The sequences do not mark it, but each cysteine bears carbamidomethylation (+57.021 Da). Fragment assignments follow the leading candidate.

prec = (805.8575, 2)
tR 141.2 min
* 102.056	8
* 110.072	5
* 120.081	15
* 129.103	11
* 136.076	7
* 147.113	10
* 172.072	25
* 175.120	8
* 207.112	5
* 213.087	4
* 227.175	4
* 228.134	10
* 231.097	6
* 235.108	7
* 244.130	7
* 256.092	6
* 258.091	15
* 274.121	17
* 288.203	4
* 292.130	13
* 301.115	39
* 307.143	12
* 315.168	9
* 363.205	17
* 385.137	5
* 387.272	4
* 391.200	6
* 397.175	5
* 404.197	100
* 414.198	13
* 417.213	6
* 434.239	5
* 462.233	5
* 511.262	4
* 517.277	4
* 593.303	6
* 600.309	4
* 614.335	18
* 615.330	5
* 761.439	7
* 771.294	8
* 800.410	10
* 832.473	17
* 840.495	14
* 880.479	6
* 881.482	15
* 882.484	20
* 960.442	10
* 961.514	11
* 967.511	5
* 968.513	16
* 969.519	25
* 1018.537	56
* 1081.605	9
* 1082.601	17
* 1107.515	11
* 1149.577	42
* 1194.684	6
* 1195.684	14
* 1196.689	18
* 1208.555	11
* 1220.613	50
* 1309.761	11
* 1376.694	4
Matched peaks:
147.113 → y1 +K
307.143 → y2 +C
404.197 → y3 +P
517.277 → y4 +I
614.335 → y5 +P
800.410 → y6 +W
960.442 → y7 +C
1107.515 → y8 +F
1208.555 → y9 +T
129.103 → y1-H2O
256.092 → b3-H2O
385.137 → b4-H2O
102.056 → immonium E
120.081 → immonium F
ID: GDTETFCWPIPCK
Probability correct: 90%
PTMs: only the fixed ones; Molecular formula: C71H103N17O22S2; Calculated monoisotopic mass: 1609.6905 Da; Precursor error: +6.2 ppm; Share of listed intensity explained: 26%; Bonds covered: 9 of 12; Protein: ribonuclease H (LOC121110417, A0A8V0YDF4); Residues: 440-452; Protein's organism: Gallus gallus; Stretches of unproven order: G1-E4

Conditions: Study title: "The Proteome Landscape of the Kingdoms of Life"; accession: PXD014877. Experimental condition: organism: Gallus gallus; fraction: high-pH fraction 7. Enzyme: trypsin. Fragmentation by HCD; spectra measured on Q Exactive.